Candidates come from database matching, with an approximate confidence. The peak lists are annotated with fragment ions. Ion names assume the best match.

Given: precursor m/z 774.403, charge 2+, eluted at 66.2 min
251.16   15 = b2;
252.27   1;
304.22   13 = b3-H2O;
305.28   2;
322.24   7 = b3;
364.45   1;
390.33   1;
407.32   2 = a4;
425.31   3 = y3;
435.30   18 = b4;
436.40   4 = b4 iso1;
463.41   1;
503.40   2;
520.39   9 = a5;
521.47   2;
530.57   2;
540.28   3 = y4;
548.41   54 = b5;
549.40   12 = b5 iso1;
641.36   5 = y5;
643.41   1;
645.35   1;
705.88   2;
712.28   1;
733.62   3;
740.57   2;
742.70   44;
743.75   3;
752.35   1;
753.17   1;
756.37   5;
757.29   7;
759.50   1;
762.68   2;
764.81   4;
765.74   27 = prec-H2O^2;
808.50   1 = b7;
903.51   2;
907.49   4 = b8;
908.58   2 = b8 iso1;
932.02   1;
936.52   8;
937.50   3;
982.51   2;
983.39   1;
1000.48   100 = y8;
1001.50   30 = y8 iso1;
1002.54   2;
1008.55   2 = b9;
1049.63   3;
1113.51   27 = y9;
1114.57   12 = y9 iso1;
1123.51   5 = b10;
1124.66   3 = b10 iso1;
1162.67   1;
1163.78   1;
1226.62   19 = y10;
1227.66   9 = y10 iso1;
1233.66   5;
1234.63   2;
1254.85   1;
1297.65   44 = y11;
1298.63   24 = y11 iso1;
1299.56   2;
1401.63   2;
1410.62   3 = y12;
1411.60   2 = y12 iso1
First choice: HLALLPYVTDMM(+15.99)K [0.70] or HLALLPYVTDM(+15.99)MK [0.30]
The doubt is over which residue is modified.
Source protein: Small ribosomal subunit protein bS18 (rpsR, Q8A5S6); Location: 78-90; Taxon: Bacteroides thetaiotaomicron; Neutral mass: 1546.791 Da

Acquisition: Sample species: Bacteroides thetaiotaomicron. Sample details: strain: 3731. Enzyme used for proteolysis: trypsin. Measured on LTQ Orbitrap Classic (CID). Low-resolution MS/MS; allow 0.5 m/z on fragment masses.